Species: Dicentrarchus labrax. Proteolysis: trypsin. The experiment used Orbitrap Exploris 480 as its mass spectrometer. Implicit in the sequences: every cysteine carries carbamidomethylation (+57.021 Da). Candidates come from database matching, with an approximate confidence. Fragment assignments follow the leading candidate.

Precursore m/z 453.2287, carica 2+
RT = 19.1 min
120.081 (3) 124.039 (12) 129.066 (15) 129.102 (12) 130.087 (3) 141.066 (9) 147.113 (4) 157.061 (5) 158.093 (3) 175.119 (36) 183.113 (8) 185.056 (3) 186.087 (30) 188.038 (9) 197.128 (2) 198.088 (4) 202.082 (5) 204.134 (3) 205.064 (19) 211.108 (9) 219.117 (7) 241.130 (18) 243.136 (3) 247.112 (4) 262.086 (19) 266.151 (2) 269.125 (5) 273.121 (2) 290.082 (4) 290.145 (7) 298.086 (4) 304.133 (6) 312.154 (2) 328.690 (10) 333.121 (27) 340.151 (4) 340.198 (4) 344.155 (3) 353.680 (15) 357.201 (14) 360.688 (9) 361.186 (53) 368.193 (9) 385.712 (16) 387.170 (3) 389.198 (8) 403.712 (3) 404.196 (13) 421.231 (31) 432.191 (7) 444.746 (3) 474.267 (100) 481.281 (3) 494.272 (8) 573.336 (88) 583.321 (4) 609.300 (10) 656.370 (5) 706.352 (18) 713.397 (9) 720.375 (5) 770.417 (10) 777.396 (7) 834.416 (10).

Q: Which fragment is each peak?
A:
175.119  y1
290.145  y2
361.186  y3
474.267  y4
573.336  y5
720.375  y6
360.688  y6^2+
777.396  y7
389.198  y7^2+
834.416  y8
129.066  b2
186.087  b3
333.121  b4
432.191  b5
273.121  y2-NH3
344.155  y3-NH3
656.370  y6-CH4SO
328.690  y6-CH4SO^2+
713.397  y7-CH4SO
357.201  y7-CH4SO^2+
770.417  y8-CH4SO
269.125  b4-CH4SO
368.193  b5-CH4SO
481.281  b6-CH4SO
158.093  a3
404.196  a5
421.231  parent-CH4SO^2+
205.064  GM[Oxidation] internal
219.117  M[Oxidation]V-CO internal
247.112  M[Oxidation]V internal
262.086  GGM[Oxidation] internal
304.133  GM[Oxidation]V internal

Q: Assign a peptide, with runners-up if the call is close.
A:
#1 AGGM[Oxidation]VIADR	confident, 99%

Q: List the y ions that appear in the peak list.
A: y1, y2, y3, y4, y5, y6, y7 and y8.

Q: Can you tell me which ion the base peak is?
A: m/z 474.267 = y4; the last 4 residues (IADR), charge 1+.

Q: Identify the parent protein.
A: Vitamin K-dependent protein C (A0A8C4GQZ9), residues 820 to 828 (not unique: other genes encoding it, 6).